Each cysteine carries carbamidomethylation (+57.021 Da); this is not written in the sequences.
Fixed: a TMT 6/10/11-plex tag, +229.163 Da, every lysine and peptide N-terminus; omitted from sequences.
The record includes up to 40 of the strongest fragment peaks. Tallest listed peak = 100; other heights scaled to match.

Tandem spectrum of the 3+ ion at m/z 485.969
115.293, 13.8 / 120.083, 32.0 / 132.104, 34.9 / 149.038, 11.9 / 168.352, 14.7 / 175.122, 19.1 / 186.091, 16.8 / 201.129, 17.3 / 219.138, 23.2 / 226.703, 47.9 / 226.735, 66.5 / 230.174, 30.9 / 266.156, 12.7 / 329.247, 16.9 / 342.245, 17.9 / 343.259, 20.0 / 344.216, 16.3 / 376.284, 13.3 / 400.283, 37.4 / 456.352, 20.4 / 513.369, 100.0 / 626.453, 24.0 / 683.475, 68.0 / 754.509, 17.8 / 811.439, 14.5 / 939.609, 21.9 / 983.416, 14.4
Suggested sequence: VAILGAAGGIGQSL (almost certain, 99%)
Mods: only the fixed ones; Calculated mass: 1454.8660 Da; Share of listed intensity explained: 55%; Backbone bonds with an ion: 9 of 13; Measured neutral mass: 1454.885 Da; Residues whose order the peaks leave open: A7-G9, I10-Q12
Ions assigned: {"b3": 513.37, "b5": 683.48, "b2": 400.28, "y1": 132.10, "tag ion": 230.17, "b4": 626.45, "y2": 219.14, "b9": 939.61, "b6": 754.51, "y2-H2O": 201.13, "b1": 329.25, "internal-GQ": 186.09}

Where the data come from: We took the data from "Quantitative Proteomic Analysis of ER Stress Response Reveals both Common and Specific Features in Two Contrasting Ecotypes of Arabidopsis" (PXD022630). Source species: Arabidopsis thaliana. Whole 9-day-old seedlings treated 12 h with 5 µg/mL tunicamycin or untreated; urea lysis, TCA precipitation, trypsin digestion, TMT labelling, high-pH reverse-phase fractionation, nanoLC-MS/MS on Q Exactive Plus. Recorded for this sample: material: whole seedlings. The proteins underwent trypsin digestion. Fragmentation by HCD.